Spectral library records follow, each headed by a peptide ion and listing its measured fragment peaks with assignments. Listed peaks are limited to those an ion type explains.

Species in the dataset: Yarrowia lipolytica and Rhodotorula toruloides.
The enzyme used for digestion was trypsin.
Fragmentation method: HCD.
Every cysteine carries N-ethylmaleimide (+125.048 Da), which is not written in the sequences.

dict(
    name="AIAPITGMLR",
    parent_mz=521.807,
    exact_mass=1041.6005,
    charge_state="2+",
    mz=np.array([141.101, 157.133, 169.096, 175.118, 183.148, 185.127, 187.143, 197.128, 211.143, 215.138, 256.165, 282.180, 312.191, 345.702, 353.218, 383.228, 385.222, 394.228, 420.741, 429.746, 476.264, 512.805, 577.312, 690.396, 787.448, 858.485]),
    rel_int=np.array([3, 40, 5, 3, 13, 40, 1, 1, 10, 1, 17, 3, 3, 2, 1, 2, 9, 100, 2, 46, 11, 1, 42, 18, 90, 51]),
    label=["internal AP-CO", "a2", "internal AP", "y1", "internal PI-CO", "b2", "internal IT-CO", "internal IT-H2O", "internal PI", "internal IT", "b3", "internal IAP", "internal PIT", "y6 2+", "b4", "internal APIT", "y7-H2O 2+", "y7 2+", "y8-H2O 2+", "y8 2+", "y4", "parent-H2O 2+", "y5", "y6", "y7", "y8"]
)
Confidence: 99%

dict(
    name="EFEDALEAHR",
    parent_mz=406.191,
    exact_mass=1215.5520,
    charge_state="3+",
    mz=np.array([110.071, 120.080, 157.133, 159.076, 175.119, 185.128, 187.071, 215.139, 227.065, 243.134, 245.077, 247.626, 249.123, 256.630, 259.108, 277.117, 298.105, 300.155, 312.178, 313.174, 316.114, 348.693, 383.214, 461.722, 470.727, 494.247, 495.235, 503.176, 512.257, 625.340, 696.377, 811.402]),
    rel_int=np.array([7, 73, 10, 15, 28, 4, 12, 6, 6, 6, 11, 15, 22, 4, 12, 5, 5, 4, 18, 26, 8, 20, 57, 35, 10, 11, 3, 5, 100, 37, 12, 9]),
    label=["immonium H", "immonium F", "internal AL-CO", "internal DA-CO", "y1", "internal AL", "internal DA", "internal LE-CO", "internal ED-H2O", "internal LE", "internal ED", "y4-H2O 2+", "a2", "y4 2+", "b2-H2O", "b2", "internal EDA-H2O", "internal DAL", "y2", "y5 2+", "internal EDA", "y6 2+", "y3", "y8-H2O 2+", "y8 2+", "y4-H2O", "y4-NH3", "b4-H2O", "y4", "y5", "y6", "y7"]
)
Confidence: 99%

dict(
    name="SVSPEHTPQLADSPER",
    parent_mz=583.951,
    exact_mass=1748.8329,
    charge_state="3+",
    mz=np.array([110.071, 159.113, 175.119, 187.108, 226.118, 239.116, 274.141, 401.214, 451.196, 465.212, 488.247, 506.760, 538.778, 603.275, 616.805, 625.811, 674.311, 690.329, 729.849, 738.858, 773.369, 782.373, 787.395, 963.458, 1012.504, 1113.546, 1250.607]),
    rel_int=np.array([4, 73, 4, 26, 3, 3, 7, 6, 4, 4, 24, 3, 3, 23, 9, 9, 22, 4, 8, 31, 25, 100, 11, 5, 33, 9, 3]),
    label=["immonium H", "a2", "y1", "b2", "internal PQ", "internal HT", "b3", "y3", "internal SPEH", "internal PEHT", "y4", "y9 2+", "b10 2+", "y5", "y11-H2O 2+", "y11 2+", "y6", "y12 2+", "y13-H2O 2+", "y13 2+", "y14-H2O 2+", "y14 2+", "y7", "b9", "y9", "y10", "y11"]
)
Confidence: 99%